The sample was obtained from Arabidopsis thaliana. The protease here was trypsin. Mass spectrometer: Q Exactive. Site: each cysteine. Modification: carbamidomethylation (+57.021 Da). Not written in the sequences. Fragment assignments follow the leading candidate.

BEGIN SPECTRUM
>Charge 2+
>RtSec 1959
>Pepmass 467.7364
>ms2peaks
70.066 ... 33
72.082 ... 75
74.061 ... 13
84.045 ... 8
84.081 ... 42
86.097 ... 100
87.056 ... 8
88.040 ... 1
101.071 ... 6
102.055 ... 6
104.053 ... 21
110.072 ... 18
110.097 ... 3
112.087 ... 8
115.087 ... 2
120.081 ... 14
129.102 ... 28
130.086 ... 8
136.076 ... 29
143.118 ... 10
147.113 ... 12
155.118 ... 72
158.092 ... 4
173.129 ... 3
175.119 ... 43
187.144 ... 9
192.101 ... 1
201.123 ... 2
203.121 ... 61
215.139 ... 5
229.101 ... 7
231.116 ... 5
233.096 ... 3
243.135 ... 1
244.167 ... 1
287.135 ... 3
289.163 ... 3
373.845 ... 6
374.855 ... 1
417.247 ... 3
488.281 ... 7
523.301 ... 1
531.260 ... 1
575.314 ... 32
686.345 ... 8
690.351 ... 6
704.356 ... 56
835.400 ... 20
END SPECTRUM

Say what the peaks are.
72.082 immonium V | 84.045 immonium E-H2O | 86.097 immonium L/I | 102.055 immonium E | 104.053 immonium M | 112.087 immonium R-NH3 | 158.092 y1-NH3 | 175.119 y1 | 203.121 a2 | 215.139 internal LE-CO | 231.116 b2 | 243.135 internal LE | 287.135 y2-NH3 | 417.247 y3 | 488.281 y4 | 575.314 y5 | 686.345 y6-H2O | 704.356 y6 | 835.400 y7

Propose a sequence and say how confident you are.
VMESALER
Confidence in the match: confident

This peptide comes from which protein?
Tetratricopeptide repeat (TPR)-like superfamily protein (TRAPPC12, O65669), residues 369 to 376; number of other genes with the same peptide: 5.